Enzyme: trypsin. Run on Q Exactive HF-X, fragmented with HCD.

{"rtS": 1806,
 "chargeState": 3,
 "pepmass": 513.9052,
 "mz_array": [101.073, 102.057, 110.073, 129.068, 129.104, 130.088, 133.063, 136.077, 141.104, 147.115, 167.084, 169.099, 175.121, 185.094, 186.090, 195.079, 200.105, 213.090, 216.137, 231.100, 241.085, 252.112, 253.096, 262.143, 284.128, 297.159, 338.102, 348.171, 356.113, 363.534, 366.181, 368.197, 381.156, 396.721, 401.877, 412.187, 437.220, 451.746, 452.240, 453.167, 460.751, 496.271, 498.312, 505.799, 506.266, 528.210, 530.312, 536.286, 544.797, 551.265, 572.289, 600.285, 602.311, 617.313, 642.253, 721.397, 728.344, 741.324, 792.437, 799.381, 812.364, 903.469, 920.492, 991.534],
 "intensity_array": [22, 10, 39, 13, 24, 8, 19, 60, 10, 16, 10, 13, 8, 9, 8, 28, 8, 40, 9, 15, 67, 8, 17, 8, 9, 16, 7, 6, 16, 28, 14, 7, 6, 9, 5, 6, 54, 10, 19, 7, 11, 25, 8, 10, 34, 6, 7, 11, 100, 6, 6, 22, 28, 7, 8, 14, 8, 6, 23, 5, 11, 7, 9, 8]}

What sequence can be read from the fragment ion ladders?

Precursor m/z = 513.9052, charge = 3+, neutral mass = 1538.694 Da.

y ladder as read from the C-terminus, with water plus a proton (19.018) as the base:
y1 133.063: +114.045 = N
y ion 528.210: +395.147 = an unresolved gap
y ion 642.253: +114.043 = N
y ion 741.324: +99.071 = V
y ion 812.364: +71.040 = A
Last y -> MH+ (whole peptide): 727.34 = an unresolved gap

Take a proton (1.007) as the start and read the b series from the N-terminus:
b2 253.096: +252.089 = a gap that fits D + H (order open)
b3 366.181: +113.085 = L/I
b4 437.220: +71.039 = A
b5 600.285: +163.065 = Y
b6 728.344: +128.059 = Q
b7 799.381: +71.037 = A

From these steps alone: [252.089]LAYQAVN[395.147]N. Any L could be I.

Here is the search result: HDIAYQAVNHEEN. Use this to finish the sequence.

Gap 252.089 -> HD (252.086)
Gap 395.147 -> HEE (395.144)
Calculated mass 1538.675 Da; observed 1538.694 Da.

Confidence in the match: almost certain, 99%
Annotation:
ion	m/z
y1	133.06
y4	528.21
y5	642.25
y6	741.32
y7	812.36
b2	253.10
b3	366.18
b4	437.22
b5	600.29
b6	728.34
b7	799.38
b3-H2O	348.17
a5	572.29
internal NHE	381.16
imm Q	101.07
imm E	102.06
imm H	110.07
imm Y	136.08